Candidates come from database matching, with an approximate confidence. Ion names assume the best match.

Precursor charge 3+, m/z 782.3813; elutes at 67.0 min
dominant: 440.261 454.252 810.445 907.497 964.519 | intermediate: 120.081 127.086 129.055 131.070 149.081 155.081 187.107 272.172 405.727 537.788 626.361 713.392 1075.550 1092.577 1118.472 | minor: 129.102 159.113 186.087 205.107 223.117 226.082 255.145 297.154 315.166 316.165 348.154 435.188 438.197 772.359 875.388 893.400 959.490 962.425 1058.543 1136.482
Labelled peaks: 272.172 is y(2) +PR, 440.261 is y(4) +PA, 626.361 is y(6) +SV, 713.392 is y(7) +S, 810.445 is y(8) +P, 405.727 is y(8)^2+, 907.497 is y(9) +P, 454.252 is y(9)^2+, 964.519 is y(10) +G, 1092.577 is y(11) +Q, 187.107 is b(2) +VS, 893.400 is b(9), 255.145 is y(2)-NH3, 1075.550 is y(11)-NH3, 537.788 is y(11)-H2O^2+, 316.165 is b(3)-H2O, 875.388 is b(9)-H2O, 962.425 is b(10)-H2O, 1136.482 is b(12)-H2O, 159.113 is a(2), 127.086 is internal GP-CO, 155.081 is internal GP, 186.087 is internal QG, 297.154 is internal SVQ-H2O, 315.166 is internal SVQ, 348.154 is internal FAE, 435.188 is internal SFAE, 120.081 is immonium F
ID: VSFAENSSASSSVQGPPSSVPAPR
Estimated confidence: high
Molecular formula: C99H157N29O37
Calculated mass: 2344.1295 Da
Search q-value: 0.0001
Protein match: Uncharacterized protein (Mp_4g05140, A0AAF6B6J3)
Residues: 1382-1405
Protein's organism: Marchantia polymorpha
Neutral mass: 2344.122 Da
Stretches of unproven order: V1-S2, F3-A9, S10-V13, S19-V20, P21-A22, P23-R24

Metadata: This one is from Marchantia polymorpha. The proteins underwent trypsin digestion. Fragment spectra were generated by HCD and measured on Orbitrap Exploris 480.